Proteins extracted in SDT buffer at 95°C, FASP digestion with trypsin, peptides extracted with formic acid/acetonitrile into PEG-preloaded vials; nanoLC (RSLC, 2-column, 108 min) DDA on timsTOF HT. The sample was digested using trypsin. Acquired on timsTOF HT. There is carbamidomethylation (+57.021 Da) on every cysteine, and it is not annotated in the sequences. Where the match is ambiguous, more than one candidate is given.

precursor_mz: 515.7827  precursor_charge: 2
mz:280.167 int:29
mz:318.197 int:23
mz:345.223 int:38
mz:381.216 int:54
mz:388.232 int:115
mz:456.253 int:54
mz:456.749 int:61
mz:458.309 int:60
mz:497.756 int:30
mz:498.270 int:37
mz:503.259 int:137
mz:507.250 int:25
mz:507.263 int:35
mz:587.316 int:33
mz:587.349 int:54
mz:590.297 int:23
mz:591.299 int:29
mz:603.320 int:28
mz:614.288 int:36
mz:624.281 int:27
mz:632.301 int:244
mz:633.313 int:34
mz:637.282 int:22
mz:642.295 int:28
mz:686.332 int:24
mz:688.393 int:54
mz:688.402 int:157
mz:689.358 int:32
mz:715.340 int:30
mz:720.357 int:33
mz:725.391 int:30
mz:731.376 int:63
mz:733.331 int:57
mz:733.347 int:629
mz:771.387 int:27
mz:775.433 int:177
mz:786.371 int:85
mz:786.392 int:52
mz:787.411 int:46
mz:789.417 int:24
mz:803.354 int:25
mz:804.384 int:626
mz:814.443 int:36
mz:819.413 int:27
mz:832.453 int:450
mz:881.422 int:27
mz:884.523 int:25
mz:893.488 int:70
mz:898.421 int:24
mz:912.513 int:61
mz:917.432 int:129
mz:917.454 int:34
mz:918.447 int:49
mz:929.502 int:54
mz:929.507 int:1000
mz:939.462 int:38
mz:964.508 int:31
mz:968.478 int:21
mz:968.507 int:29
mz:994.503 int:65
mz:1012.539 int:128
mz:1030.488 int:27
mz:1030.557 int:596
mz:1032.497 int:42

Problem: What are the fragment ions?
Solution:
345.22: y3
458.31: y4
587.35: y5
688.40: y6
775.43: y7
832.45: y8
929.51: y9
686.33: b7
814.44: y8-H2O
456.25: y9-H2O(2+)
456.75: y9-NH3(2+)
507.26: prec-NH3(2+)
1030.56: prec

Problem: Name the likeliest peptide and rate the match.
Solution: TPGSTELAVR, very strong